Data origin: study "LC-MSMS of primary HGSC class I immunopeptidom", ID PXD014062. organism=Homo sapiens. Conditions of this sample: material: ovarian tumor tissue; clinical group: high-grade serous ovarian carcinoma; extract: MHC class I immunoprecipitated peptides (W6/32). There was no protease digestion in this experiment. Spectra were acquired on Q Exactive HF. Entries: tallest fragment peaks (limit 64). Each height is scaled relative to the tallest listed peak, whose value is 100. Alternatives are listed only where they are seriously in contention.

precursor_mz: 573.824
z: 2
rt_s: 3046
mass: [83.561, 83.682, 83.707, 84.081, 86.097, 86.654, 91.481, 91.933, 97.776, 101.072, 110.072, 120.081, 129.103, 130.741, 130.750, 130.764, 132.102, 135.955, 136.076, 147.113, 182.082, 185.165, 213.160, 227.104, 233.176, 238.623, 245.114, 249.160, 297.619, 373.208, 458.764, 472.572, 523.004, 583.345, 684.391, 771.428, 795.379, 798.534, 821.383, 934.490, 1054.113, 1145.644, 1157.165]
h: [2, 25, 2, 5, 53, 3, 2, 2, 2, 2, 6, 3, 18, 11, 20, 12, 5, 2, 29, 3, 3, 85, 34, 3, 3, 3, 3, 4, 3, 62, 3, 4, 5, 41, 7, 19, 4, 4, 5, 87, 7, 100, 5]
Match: VIYSTPLPEK 0.99
Chemical formula: C54H87N11O16 | Cleavages seen: 6 of 9 | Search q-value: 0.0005 | Protein's organism: Homo sapiens | Residues whose order the peaks leave open: V1-I2, P6-L7, P8-E9
Matched peaks: {"y1": 147.113, "y3": 373.208, "y5": 583.345, "y6": 684.391, "y7": 771.428, "y8": 934.490, "b2": 213.160, "y1-18": 129.103, "a2": 185.165, "internal PE": 227.104, "Imm-K-17": 84.081, "Imm-L/I": 86.097, "Imm-Y": 136.076}